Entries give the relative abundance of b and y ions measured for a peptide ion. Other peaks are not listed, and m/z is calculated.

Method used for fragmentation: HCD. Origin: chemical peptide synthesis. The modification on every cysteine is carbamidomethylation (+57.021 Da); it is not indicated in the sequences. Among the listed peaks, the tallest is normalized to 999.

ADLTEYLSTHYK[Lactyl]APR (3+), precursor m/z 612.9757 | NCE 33
175.1190 (122) = y1
187.0713 (287) = b2
272.1717 (231) = y2
300.1554 (150) = b3
343.2088 (284) = y3
353.6978 (15) = y5++
401.2031 (97) = b4
422.2272 (362) = y6++
472.7511 (183) = y7++
516.2671 (491) = y8++
530.2457 (13) = b5
543.3250 (390) = y4
572.8091 (420) = y9++
654.3408 (693) = y10++
706.3882 (743) = y5
718.8621 (440) = y11++
747.8592 (12) = b12++
769.3859 (617) = y12++
825.9279 (128) = y13++
831.9041 (7) = b14++
843.4471 (561) = y6
883.4414 (44) = y14++
944.4948 (409) = y7
1031.5269 (999) = y8
1144.6110 (339) = y9
1307.6743 (155) = y10
1436.7168 (42) = y11

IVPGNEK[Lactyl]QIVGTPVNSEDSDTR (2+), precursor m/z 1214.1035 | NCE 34
175.1190 (154) = y1
276.1666 (657) = y2
478.2256 (281) = y4
593.2526 (77) = y5
809.3271 (105) = y7
923.3701 (126) = y8
938.4942 (275) = b8
1108.0273 (97) = y20++
1119.4912 (807) = y10
1220.5389 (190) = y11
1277.5604 (999) = y12
1376.6288 (498) = y13
1489.7129 (242) = y14
1617.7715 (93) = y15

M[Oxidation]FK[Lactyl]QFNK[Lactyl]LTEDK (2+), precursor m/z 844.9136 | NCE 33
147.1128 (629) = y1
262.1397 (578) = y2
295.1111 (263) = b2
391.1823 (323) = y3
492.2300 (999) = y4
495.2272 (878) = b3
605.3141 (486) = y5
623.2858 (112) = b4
919.4731 (253) = y7
1066.5415 (585) = y8
1194.6001 (460) = y9
1394.7162 (141) = y10

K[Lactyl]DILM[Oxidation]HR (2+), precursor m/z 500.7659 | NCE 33
175.1190 (446) = y1
286.6523 (27) = y4++
312.1779 (387) = y2
316.1503 (999) = b2
343.1943 (89) = y5++
400.7078 (31) = y6++
429.2344 (523) = b3
459.2133 (383) = y3
542.3184 (44) = b4
572.2973 (602) = y4
685.3814 (550) = y5
689.3538 (20) = b5
800.4083 (603) = y6
826.4128 (13) = b6

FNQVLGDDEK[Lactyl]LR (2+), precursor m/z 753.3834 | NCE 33
175.1190 (100) = y1
262.1186 (210) = b2
288.2030 (34) = y2
390.1772 (353) = b3
488.3191 (54) = y3
489.2456 (85) = b4
509.2642 (12) = y8++
602.3297 (14) = b5
617.3617 (127) = y4
732.3887 (163) = y5
847.4156 (101) = y6
904.4371 (822) = y7
1017.5211 (999) = y8
1116.5895 (370) = y9
1244.6481 (91) = y10
1358.6910 (7) = y11